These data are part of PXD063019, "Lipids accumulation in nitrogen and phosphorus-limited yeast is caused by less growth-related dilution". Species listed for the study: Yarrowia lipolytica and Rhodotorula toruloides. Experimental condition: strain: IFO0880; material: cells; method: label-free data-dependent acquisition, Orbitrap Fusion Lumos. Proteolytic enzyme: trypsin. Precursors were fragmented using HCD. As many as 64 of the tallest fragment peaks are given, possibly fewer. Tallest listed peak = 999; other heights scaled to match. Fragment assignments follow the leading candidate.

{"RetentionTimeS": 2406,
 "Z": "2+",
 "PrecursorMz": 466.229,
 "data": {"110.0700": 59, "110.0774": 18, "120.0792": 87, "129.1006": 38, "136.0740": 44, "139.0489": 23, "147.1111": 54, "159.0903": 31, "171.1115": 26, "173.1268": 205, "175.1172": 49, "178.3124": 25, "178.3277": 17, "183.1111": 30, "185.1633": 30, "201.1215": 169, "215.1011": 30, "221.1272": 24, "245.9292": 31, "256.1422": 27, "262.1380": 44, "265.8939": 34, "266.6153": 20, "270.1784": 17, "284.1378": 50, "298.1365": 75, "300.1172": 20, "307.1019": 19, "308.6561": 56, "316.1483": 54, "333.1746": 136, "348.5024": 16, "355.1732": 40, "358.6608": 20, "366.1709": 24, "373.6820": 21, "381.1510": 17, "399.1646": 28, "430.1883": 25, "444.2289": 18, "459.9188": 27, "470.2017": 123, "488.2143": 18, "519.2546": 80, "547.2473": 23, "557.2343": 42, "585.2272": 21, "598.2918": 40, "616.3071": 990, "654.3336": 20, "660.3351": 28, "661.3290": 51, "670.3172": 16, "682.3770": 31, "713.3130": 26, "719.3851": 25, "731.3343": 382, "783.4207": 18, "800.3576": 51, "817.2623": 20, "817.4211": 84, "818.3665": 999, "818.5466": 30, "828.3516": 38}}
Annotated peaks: y1 +K at 147.11; y2 +D at 262.14; y3 +A at 333.17; y4 +W at 519.25; y5 +P at 616.31; y5++ at 308.66; y6 +D at 731.33; y6++ at 366.17; y7 +S at 818.37; b2 +IS at 201.12; b3 +D at 316.15; b6 +PWA at 670.32; y1-H2O at 129.10; y5-H2O at 598.29; y6-H2O at 713.31; y7-H2O at 800.36; b2-H2O at 183.11; b3-H2O at 298.14; a2 at 173.13; internal PW-CO at 256.14; internal PW at 284.14; internal SDP at 300.12; internal PWA at 355.17; internal DPW at 399.16; internal DPWA at 470.20; immonium W at 159.09
Ranked matches:
#1 ISDPWADK (prob. 99%)
Formula: C42H62N10O14 | Monoisotopic mass: 930.4447 Da | Intensity explained: 77% | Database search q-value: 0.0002 | Order taken from the database: none